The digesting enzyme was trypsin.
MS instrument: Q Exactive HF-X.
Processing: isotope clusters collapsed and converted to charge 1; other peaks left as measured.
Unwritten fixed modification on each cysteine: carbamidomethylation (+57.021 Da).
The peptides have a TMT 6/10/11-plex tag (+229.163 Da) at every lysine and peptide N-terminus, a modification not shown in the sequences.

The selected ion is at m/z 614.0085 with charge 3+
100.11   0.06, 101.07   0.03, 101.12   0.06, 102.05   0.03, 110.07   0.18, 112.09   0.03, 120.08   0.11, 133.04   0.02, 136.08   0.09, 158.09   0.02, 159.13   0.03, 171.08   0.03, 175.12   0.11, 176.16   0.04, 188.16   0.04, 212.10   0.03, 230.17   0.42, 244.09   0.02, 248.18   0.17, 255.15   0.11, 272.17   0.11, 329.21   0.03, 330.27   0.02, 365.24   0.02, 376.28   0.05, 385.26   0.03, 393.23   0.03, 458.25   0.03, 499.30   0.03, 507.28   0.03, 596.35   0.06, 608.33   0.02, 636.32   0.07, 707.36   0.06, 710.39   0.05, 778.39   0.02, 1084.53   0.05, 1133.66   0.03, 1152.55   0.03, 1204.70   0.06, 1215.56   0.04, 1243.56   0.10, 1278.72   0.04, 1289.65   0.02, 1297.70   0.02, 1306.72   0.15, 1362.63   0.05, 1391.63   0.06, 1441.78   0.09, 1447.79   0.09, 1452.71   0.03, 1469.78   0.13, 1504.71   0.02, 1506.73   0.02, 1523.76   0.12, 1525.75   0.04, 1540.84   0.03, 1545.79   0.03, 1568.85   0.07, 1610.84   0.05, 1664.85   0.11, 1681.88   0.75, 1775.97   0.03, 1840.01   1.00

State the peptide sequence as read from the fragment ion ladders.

The precursor's neutral mass is 1839.004 Da, given m/z 614.0085 and charge 3+.

y ions: C-terminus first, starting mass water plus a proton (19.018):
y1 175.12: +156.10 = R
y2 272.17: +97.05 = P
y 1133.66: +861.49 = an unassigned stretch
y 1204.70: +71.04 = A
y 1447.79: +243.09 = a gap that fits D + Q, or E + N, or G + W (order open)
Whole peptide (MH+) minus the last y ion: 392.22 = Y with the terminal +229.16

b series | from N-terminus | start H+ (1.007):
b1 393.23: +392.22 = Y with the terminal +229.16
b2 507.28: +114.05 = N
b3 636.32: +129.04 = E
b4 707.36: +71.04 = A
b5 778.39: +71.03 = A
b 1306.72: +528.33 = an unassigned stretch
b 1469.78: +163.06 = Y
b 1568.85: +99.07 = V
Delta mass, final b ion to full peptide (MH+ minus water): 253.15 = a gap that fits P + R (order open)

Reading, N- to C-terminus: YNEAA[528.33]YVPR (unresolved stretches are given as masses).

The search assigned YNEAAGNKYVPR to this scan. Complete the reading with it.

528.33 = GNK(tmt) (calculated 528.322)
The whole peptide comes to 1839.004 Da, against 1839.004 measured.

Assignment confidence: almost certain
What each peak is: 175.12 y1 +R, 272.17 y2 +P, 1133.66 y8, 1204.70 y9 +A, 1447.79 y11 +NE, 393.23 b1 +Y, 507.28 b2 +N, 636.32 b3 +E, 707.36 b4 +A, 778.39 b5 +A, 1306.72 b8 +GNK, 1469.78 b9 +Y, 1568.85 b10 +V, 158.09 y1-NH3, 255.15 y2-NH3, 365.24 a1, 1278.72 a8, 1441.78 a9, 1540.84 a10, 608.33 prec-NH3+++, 1840.01 prec, 102.05 Imm-E, 112.09 Imm-R-NH3, 136.08 Imm-Y, 230.17 tag ion